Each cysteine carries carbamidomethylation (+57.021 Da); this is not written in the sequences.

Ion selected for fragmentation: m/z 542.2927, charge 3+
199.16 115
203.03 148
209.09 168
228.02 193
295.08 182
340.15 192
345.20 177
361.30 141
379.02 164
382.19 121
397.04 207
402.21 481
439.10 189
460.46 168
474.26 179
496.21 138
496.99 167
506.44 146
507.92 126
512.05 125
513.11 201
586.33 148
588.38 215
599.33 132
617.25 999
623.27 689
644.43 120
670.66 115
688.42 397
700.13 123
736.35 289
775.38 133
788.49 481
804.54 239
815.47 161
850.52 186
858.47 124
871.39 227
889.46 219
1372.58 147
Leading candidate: AHMLAVINSASQGGLR
Confidence in the match: high, 99%
Mods: none | Monoisotopic mass: 1623.8515 Da | Bond coverage: 9 of 15 | Precursor neutral mass: 1623.856 Da | Stretches of unproven order: A1-H2, L4-V6, S11-Q12, G14-R16
Peaks accounted for: 617.25 [y6]; 623.27 [b6]; 402.21 [y4]; 688.42 [y7]; 736.35 [b7]; 871.39 [y9-H2O]; 889.46 [y9]; 340.15 [b3]; 850.52 [b8]; 345.20 [y3]; 209.09 [b2]; 460.46 [b9-H2O++]; 775.38 [y8]; 599.33 [y6-H2O]

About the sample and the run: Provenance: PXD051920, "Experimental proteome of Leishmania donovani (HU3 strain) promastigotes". Origin (species): Leishmania donovani. Deep proteome profiling of Leishmania donovani HU3 promastigotes used for proteogenomic re-annotation of the genome, including new protein-coding genes, N-terminal extensions and post-translational modifications. A single cultured sample was digested by different procedures (S-Trap or in-gel, trypsin or chymotrypsin) and analysed by LC-MS/MS; there are no experimental groups. Experimental condition: strain: HU3; material: promastigote cells; time: mid-logarithmic growth phase; medium: RPMI with 10% fetal bovine serum and hemin. Enzymatic digestion was performed using trypsin. The instrument in this experiment was LTQ Orbitrap Velos. Expect fragment mass errors of up to 0.5 m/z.